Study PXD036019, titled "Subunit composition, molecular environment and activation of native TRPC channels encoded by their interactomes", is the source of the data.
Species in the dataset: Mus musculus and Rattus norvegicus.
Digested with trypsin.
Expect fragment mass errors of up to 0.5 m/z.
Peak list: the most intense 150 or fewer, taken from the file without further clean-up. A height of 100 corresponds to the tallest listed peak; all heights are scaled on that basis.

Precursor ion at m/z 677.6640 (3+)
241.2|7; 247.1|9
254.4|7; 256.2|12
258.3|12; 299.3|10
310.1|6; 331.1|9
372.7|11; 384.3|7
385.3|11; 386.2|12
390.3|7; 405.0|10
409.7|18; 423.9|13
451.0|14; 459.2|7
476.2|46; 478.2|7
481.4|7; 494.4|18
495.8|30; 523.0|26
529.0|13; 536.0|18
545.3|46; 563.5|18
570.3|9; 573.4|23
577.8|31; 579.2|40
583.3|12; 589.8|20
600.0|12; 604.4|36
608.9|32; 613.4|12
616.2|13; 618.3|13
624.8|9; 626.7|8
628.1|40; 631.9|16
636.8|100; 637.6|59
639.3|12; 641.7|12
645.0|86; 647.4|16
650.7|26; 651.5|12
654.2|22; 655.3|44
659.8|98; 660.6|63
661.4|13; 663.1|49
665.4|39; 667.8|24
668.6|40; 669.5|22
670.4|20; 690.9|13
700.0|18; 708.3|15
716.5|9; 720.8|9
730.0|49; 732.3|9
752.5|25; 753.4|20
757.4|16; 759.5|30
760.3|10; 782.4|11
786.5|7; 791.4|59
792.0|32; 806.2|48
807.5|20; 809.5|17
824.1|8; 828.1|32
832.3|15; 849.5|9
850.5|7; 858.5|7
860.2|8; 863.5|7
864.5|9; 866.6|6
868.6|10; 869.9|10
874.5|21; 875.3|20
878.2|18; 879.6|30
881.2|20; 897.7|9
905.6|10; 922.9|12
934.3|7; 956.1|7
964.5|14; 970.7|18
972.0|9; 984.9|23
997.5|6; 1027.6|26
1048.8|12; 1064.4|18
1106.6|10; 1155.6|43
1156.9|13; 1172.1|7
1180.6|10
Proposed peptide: EEEKGVVTN(+0.98)GLDVSPAEEK - high
Molecular formula: C85H139N21O36 | Mass error: +0.5 ppm | Matched intensity: 16% | Backbone bonds with an ion: 4 of 18 | Measured neutral mass: 2029.970 Da | Residues whose order the peaks leave open: E1-V7, T8-L11, V13-P15, A16-K19
Peak assignments:
  476.2 y4
  759.5 y7
  874.5 y8
  386.2 b7²⁺
  579.2 b11²⁺
  636.8 b12²⁺
  459.2 y4-NH3
  241.2 b2-H2O
  494.4 y9²⁺ or b9²⁺
  523.0 y10²⁺ or b10²⁺
  573.4 y5 or b5
  730.0 y14²⁺ or b14²⁺
  760.3 y7 isotope